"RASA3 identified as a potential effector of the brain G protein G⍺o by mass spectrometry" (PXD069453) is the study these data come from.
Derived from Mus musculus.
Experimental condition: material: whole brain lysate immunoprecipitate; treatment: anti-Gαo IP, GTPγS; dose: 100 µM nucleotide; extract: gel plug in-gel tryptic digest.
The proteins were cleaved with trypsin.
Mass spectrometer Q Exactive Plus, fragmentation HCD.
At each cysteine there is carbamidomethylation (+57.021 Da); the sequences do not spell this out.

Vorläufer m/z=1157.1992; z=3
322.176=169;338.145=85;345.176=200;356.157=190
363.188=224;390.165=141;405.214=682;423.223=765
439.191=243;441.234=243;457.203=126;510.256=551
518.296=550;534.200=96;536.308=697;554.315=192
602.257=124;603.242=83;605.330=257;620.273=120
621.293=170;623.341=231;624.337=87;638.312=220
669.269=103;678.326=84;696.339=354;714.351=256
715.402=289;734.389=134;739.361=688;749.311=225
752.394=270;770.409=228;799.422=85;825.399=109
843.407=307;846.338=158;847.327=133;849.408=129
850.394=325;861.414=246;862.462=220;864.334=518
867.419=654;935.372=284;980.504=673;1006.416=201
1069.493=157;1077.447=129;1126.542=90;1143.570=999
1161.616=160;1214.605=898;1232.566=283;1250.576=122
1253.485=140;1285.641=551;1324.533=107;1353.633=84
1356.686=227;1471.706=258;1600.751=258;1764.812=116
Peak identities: b3-H2O 322.176 | y3-H2O 345.176 | int. PGSN 356.157 | y3 363.188 | int. PEY 390.165 | int. YIQ 405.214 | b4-H2O 423.223 | b4 441.234 | int. PGSNT 457.203 | y4 510.256 | int. CFPE 534.200 | b5-H2O 536.308 | b5 554.315 | y5-NH3 621.293 | y5 638.312 | b6-H2O 696.339 | b6 714.351 | y6 739.361 | b7-H2O 843.407 | y7-H2O 849.408 | y7-NH3 850.394 | b7 861.414 | y7 867.419 | y8 980.504 | b9-H2O 1069.493 | y9-NH3 1126.542 | y9 1143.570 | y10 1214.605 | b10-H2O 1232.566 | b10 1250.576 | y11 1285.641 | y12 1356.686 | y13 1471.706 | y14 1600.751
Call: [+42.0106]-SPLTICFPEYPGSNTYEDAAAYIQTQFESK (moderate)